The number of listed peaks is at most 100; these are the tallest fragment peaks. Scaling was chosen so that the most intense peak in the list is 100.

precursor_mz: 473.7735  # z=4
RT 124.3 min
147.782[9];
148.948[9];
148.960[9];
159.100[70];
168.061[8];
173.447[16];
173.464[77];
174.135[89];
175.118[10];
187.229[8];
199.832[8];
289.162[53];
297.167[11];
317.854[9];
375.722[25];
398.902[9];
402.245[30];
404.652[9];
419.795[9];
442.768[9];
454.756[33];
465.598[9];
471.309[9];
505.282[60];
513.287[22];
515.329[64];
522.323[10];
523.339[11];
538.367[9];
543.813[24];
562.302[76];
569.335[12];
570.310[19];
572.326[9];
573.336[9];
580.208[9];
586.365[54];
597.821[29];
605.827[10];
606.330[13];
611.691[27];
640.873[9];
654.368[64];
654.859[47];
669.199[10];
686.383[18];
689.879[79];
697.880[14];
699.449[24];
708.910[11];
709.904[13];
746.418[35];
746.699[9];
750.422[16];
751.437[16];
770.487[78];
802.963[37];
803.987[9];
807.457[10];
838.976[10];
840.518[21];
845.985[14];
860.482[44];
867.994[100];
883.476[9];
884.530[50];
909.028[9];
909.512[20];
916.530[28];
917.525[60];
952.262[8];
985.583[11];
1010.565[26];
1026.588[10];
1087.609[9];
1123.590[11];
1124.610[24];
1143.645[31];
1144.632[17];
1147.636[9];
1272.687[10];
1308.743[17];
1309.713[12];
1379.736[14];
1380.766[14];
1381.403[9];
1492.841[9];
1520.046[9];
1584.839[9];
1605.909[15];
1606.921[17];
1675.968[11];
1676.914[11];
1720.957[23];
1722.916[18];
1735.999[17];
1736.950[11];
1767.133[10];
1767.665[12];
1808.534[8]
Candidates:
  RDLIALANTTGEVLLHR	99%
Modified residues: none
Precursor mass error: +0.5 ppm
Bond coverage: 14 of 16
Source protein: Anaphase-promoting complex subunit 4 (Anapc4, Q91W96)
Residues: 32-48
Species: Mus musculus
Measured neutral mass: 1891.065 Da
Ions assigned:
867.994,c16^2+
174.135,c1
689.879,z13^2+
770.487,c7
562.302,z10^2+
159.100,z1
515.329,c4
654.368,z12^2+
505.282,z9^2+
586.365,c5
289.162,c2
884.530,c8
860.482,z16^2+
802.963,z15^2+
746.418,z14^2+
454.756,z8^2+
1143.645,c11
402.245,c3
597.821,z11^2+
1010.565,z9+1
375.722,z6^2+
1124.610,z10+1
543.813,c10^2+
699.449,c6
1720.957,z16+1
909.512,z8+1
686.383,c13^2+
985.583,c9
1123.590,z10
297.167,z2+1
175.118,y1
522.323,z4
1272.687,c12
807.457,z7
1492.841,z14+1
442.768,c8^2+
572.326,c11^2+

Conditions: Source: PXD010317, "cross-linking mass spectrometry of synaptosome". Origin (species): Mus musculus. Synaptosomes/microsomes isolated by sucrose-gradient centrifugation, cross-linked with 1 mM DSSO, reduced, alkylated, Lys-C/trypsin digested, SCX fractionated; C18 reversed-phase LC on Orbitrap with CID-MS2-MS3-ETD-MS2 acquisition. Sample conditions: run type: fraction series; strain: C57BL/6; material: hippocampus; extract: synaptosome fraction; treatment: DSSO cross-linking; fraction: SCX fraction 19. Peptides were produced with trypsin as the protease. Fragmentation by ETD; spectra measured on LTQ Orbitrap Elite.